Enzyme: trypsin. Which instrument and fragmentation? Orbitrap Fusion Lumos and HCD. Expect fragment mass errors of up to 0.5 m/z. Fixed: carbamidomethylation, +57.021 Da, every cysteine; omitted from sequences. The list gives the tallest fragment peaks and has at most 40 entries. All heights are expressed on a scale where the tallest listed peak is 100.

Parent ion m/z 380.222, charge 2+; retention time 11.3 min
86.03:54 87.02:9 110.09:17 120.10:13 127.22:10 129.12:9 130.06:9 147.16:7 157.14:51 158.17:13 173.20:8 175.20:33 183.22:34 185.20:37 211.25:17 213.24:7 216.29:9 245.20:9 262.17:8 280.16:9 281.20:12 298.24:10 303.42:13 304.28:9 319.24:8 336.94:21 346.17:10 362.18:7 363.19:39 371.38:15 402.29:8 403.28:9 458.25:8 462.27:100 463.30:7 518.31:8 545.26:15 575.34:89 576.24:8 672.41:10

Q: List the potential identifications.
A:
1. SPLVTSR, probability 99%

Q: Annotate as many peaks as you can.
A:
86.03: immonium L/I
157.14: a2
175.20: y1
185.20: b2
245.20: y2-NH3
262.17: y2
280.16: b3-H2O
298.24: b3
336.94: y6 2+
346.17: y3-NH3
363.19: y3
371.38: precursor-H2O 2+
462.27: y4
463.30: y4 iso1
575.34: y5
576.24: y5 iso1
672.41: y6

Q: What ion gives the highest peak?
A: At m/z 462.27 the ion is y4, which denotes the last 4 residues (VTSR), charge 1+.

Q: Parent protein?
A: RBPJ-interacting and tubulin-associated protein 1 (RITA1, Q96K30, Homo sapiens), residues 237 to 243.